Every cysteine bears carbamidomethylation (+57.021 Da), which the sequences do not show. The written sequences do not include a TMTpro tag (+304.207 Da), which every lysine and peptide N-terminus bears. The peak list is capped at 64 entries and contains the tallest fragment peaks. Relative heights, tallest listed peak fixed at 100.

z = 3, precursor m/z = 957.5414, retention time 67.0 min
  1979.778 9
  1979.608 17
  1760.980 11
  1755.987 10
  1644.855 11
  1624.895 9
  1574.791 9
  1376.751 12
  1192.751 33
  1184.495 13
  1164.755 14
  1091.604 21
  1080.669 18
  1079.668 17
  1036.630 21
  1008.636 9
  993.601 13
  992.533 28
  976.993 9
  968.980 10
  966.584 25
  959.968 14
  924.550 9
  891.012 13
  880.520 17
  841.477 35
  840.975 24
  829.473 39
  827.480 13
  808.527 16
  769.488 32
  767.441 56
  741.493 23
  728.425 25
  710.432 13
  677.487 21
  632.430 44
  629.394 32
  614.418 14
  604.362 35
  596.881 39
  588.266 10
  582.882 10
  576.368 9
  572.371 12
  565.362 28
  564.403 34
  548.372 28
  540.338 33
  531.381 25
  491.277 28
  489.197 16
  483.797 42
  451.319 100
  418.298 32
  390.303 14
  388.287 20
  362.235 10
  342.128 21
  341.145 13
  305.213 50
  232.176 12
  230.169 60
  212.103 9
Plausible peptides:
  NKDLLPEDFVVYTYNK	very high
PTMs: only the fixed ones | Chemical formula: C115[13C]21H211N23[15N]6O37 | Monoisotopic mass: 2869.6047 Da | Error: -0.8 ppm | Bond coverage: 11 of 15 | Source protein: Disintegrin and metalloproteinase domain-containing protein 9 (ADAM9, Q13443) | Residues: 84-99 | Taxon: Homo sapiens | Measured neutral mass: 2869.602 Da
Interpreted peaks: {"y1": 451.32, "b8++": 767.44, "cleaved tag": 305.21, "b3++": 483.80, "y4": 829.47, "b5++": 596.88, "b9++ iso1": 841.48, "b5": 1192.75, "b4++": 540.34, "y2": 565.36, "y5": 992.53, "y3": 728.43, "b3": 966.58, "b9++": 840.98, "int. PED": 342.13, "y6": 1091.60, "b4 iso1": 1080.67, "b4": 1079.67, "int. PEDF": 489.20, "a5": 1164.76, "int. PEDFV": 588.27}

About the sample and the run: Organism(s): Homo sapiens. The study asks whether the natural product sanglifehrin A, which targets the collagen chaperone cyclophilin B, reduces collagen secretion by activated myofibroblasts. The secreted proteins of TGF-beta1-stimulated IMR-90 lung fibroblasts, with and without sanglifehrin A, were profiled by TMT-labelled quantitative proteomics. Each run holds a fraction of one multiplexed pool. Conditions of this sample: strain: IMR-90; material: lung fibroblast culture supernatant (secretome); method: TMT multiplexed, Orbitrap Fusion Lumos; extract: tryptic peptides. The sample was digested using trypsin.